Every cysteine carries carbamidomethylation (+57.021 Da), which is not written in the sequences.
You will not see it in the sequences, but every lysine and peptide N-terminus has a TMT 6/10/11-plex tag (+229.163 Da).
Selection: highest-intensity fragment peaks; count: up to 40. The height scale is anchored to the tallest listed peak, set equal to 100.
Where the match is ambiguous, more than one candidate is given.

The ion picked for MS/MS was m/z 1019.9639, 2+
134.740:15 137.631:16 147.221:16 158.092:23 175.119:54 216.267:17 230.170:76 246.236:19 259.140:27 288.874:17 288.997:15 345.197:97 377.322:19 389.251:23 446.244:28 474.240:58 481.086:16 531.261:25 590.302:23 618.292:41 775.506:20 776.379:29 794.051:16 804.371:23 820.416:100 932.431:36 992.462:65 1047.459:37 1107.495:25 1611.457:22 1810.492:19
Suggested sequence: DEGSWQDGDSSQEITR
Certainty: confident, 99%
Mods: only the fixed ones; Formula: C80[13C]4H128N23[15N]O35; Calculated monoisotopic mass: 2037.9078 Da; Precursor mass error: +2.6 ppm; Intensity explained: 78%; Cleavages seen: 10 of 15; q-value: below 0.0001; Protein's organism: Mus musculus; Neutral mass: 2037.913 Da
Ions assigned: 158.092 = y1-NH3 | 175.119 = y1 | 230.170 = whole tag | 259.140 = y2-NH3 | 345.197 = b1 | 389.251 = y3 | 446.244 = a2 | 474.240 = b2 | 531.261 = b3 | 590.302 = a4 | 618.292 = b4 | 776.379 = a5 | 804.371 = b5 | 820.416 = y7 | 932.431 = b6 | 992.462 = y9 | 1047.459 = b7 | 1107.495 = y10

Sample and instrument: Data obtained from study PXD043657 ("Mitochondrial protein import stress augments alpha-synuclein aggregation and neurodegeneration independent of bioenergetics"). Sample: Mus musculus. The digesting enzyme was trypsin. Acquisition was done on Orbitrap Fusion Lumos.